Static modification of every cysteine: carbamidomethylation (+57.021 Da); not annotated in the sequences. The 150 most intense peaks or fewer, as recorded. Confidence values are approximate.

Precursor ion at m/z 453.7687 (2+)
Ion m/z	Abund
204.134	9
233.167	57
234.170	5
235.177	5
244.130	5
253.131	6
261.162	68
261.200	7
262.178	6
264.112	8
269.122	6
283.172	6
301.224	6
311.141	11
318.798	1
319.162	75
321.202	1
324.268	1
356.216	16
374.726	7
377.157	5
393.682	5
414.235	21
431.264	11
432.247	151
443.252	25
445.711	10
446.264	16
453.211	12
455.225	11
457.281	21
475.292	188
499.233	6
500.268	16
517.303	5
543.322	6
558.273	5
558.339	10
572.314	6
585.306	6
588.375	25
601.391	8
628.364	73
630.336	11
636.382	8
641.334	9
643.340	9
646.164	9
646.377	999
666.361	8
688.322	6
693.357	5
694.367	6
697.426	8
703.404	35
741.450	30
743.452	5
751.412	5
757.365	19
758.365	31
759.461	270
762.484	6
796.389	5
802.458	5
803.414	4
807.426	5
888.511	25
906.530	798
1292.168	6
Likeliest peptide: FIK(hib)IDGK
ID confidence: high, 90%
Next best: none found
Modifications: hydroxyisobutyrylation on K3
Elemental formula: C43H71N9O12
Calculated monoisotopic mass: 905.5222 Da
Mass error: +0.7 ppm
Bond coverage: 5 of 6
Species: Mus musculus
Stretches of unproven order: G6-K7
Identified fragments: 204.13 [y2], 233.17 [a2], 234.17 [a2 iso1], 261.16 [b2], 319.16 [y3], 414.24 [y4-H2O], 432.25 [y4], 443.25 [internal K(hib)ID], 457.28 [b3-H2O], 475.29 [b3], 500.27 [internal K(hib)IDG], 588.38 [b4], 628.36 [y5-H2O], 646.38 [y5], 703.40 [b5], 741.45 [y6-H2O], 759.46 [y6], 906.53 [parent]

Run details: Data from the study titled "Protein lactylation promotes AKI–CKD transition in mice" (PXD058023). The sample under study is from Mus musculus. Sample details: material: kidney. Digestion was done with trypsin. Acquisition was done on timsTOF Pro. Multiply charged fragments may be listed at their singly charged m/z, since the data were charge-deconvoluted.